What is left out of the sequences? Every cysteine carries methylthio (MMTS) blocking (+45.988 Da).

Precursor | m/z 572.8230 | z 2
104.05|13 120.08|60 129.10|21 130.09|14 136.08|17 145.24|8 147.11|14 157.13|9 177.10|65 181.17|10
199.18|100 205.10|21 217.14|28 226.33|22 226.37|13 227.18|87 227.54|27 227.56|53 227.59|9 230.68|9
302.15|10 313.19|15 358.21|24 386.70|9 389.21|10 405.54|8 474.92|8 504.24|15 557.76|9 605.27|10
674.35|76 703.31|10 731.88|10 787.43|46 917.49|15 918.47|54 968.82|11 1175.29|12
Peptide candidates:
* LLMLGLDNAGK - confident
Modifications: none
Molecular formula: C50H89N13O15S
Matched intensity: 51%
Bond coverage: 6 of 10
Source protein: ADP-ribosylation factor-like protein 2 (ARL2, P36404)
Residues: 19-29
Taxon: Homo sapiens
Observed mass: 1143.631 Da
Fragment matches:
m/z 199.18: a2
m/z 227.18: b2
m/z 674.35: y7
m/z 918.47: y9
m/z 787.43: y8
m/z 358.21: b3
m/z 129.10: y1-H2O
m/z 504.24: y5
m/z 130.09: y1-NH3
m/z 147.11: y1
m/z 104.05: immonium M
m/z 302.15: int. MLG
m/z 389.21: y4

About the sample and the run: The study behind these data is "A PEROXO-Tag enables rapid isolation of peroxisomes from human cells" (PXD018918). This one is from Homo sapiens. The study introduces a peroxisome-targeted 3XHA epitope tag (PEROXO-Tag) and an anti-HA immunoprecipitation workflow for rapid isolation of peroxisomes from HEK293T cells, characterised by proteomics. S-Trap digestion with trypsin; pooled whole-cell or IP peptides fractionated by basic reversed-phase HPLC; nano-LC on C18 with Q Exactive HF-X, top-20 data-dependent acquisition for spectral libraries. Conditions of this sample: strain: HEK293T; material: whole-cell lysate; extract: none (whole-cell digest); pool: Control-PEROXO and HA-PEROXO cells combined, high pH fractionated. enzyme=trypsin. Acquired on Q Exactive HF-X.